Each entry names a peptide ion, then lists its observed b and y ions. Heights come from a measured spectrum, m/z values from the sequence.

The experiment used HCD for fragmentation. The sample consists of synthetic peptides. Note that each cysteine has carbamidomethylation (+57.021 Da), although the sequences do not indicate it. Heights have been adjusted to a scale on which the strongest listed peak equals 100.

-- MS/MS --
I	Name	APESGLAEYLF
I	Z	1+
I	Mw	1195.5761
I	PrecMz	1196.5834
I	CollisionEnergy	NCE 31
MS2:
169.097, 14 [b2]
298.140, 22 [b3]
442.193, 26 [b5]
555.277, 100 [b6]
626.314, 45 [b7]
755.357, 76 [b8]
918.420, 33 [b9]
1031.504, 10 [b10]

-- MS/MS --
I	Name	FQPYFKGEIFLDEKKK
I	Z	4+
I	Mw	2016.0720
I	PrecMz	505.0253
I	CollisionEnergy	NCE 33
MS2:
147.113, 59 [y1]
202.155, 3 [y3(2+)]
266.676, 9 [y4(2+)]
275.208, 29 [y2]
276.134, 80 [b2]
324.190, 6 [y5(2+)]
380.732, 15 [y6(2+)]
403.303, 16 [y3]
454.266, 17 [y7(2+)]
494.617, 4 [y12(3+)]
510.808, 10 [y8(2+)]
532.345, 22 [y4]
548.971, 6 [y13(3+)]
575.329, 41 [y9(2+)]
581.322, 100 [y14(3+)]
603.840, 14 [y10(2+)]
647.372, 72 [y5]
667.888, 22 [y11(2+)]
741.422, 40 [y12(2+)]
760.456, 46 [y6]
822.953, 35 [y13(2+)]
907.525, 27 [y7]
1020.609, 6 [y8]
1206.673, 14 [y10]

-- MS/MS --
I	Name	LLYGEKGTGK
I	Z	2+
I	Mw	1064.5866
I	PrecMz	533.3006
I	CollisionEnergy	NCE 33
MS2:
147.113, 3 [y1]
204.134, 3 [y2]
227.175, 27 [b2]
305.182, 2 [y3]
338.685, 3 [y7(2+)]
362.203, 11 [y4]
420.217, 40 [y8(2+)]
476.759, 20 [y9(2+)]
490.298, 12 [y5]
619.341, 5 [y6]
676.362, 43 [y7]
839.426, 100 [y8]
952.510, 13 [y9]

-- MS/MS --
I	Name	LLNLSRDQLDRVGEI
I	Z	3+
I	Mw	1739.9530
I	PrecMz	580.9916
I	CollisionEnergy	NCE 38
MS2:
132.102, 4 [y1]
227.175, 9 [b2]
341.218, 3 [b3]
573.336, 11 [y5]
600.820, 2 [y10(2+)]
644.336, 18 [y11(2+)]
688.362, 4 [y6]
700.878, 17 [y12(2+)]
757.900, 100 [y13(2+)]
801.446, 4 [y7]
805.436, 2 [b14(2+)]
814.442, 29 [y14(2+)]
929.505, 5 [y8]
1044.532, 3 [y9]

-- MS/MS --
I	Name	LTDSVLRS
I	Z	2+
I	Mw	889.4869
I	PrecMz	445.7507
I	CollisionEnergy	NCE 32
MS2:
215.139, 18 [b2]
262.151, 4 [y2]
375.235, 13 [y3]
474.303, 12 [y4]
561.336, 49 [y5]
676.362, 100 [y6]
777.410, 62 [y7]

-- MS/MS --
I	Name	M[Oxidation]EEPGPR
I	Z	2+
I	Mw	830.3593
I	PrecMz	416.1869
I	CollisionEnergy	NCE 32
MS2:
175.119, 15 [y1]
213.627, 7 [y4(2+)]
272.172, 3 [y2]
277.085, 12 [b2]
329.193, 7 [y3]
406.128, 7 [b3]
426.246, 100 [y4]
555.289, 21 [y5]
684.331, 10 [y6]

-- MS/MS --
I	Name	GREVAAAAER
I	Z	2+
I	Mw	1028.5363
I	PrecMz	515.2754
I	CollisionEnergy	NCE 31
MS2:
175.119, 100 [y1]
214.130, 43 [b2]
304.162, 21 [y2]
328.180, 5 [b7(2+)]
343.172, 14 [b3]
375.199, 7 [y3]
442.241, 27 [b4]
446.236, 15 [y4]
486.765, 13 [y9(2+)]
513.278, 14 [b5]
517.273, 33 [y5]
584.315, 14 [b6]
588.310, 54 [y6]
655.352, 34 [b7]
687.378, 51 [y7]
726.389, 63 [b8]
816.421, 82 [y8]
855.432, 90 [b9]

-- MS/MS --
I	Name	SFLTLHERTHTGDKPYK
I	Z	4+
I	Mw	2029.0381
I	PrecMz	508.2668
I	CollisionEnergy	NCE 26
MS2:
235.108, 12 [b2]
490.248, 4 [y12(3+)]
527.943, 5 [y13(3+)]
535.324, 1 [y4]
561.625, 26 [y14(3+)]
599.320, 100 [y15(3+)]
648.343, 7 [y16(3+)]
666.339, 2 [y11(2+)]
734.868, 4 [y12(2+)]
791.410, 2 [y13(2+)]
841.934, 1 [y14(2+)]

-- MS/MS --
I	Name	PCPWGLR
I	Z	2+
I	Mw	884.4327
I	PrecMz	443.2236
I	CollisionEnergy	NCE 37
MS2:
175.119, 59 [y1]
258.091, 21 [b2]
288.203, 4 [y2]
314.682, 8 [y5(2+)]
345.224, 14 [y3]
531.304, 20 [y4]
628.357, 100 [y5]
788.387, 20 [y6]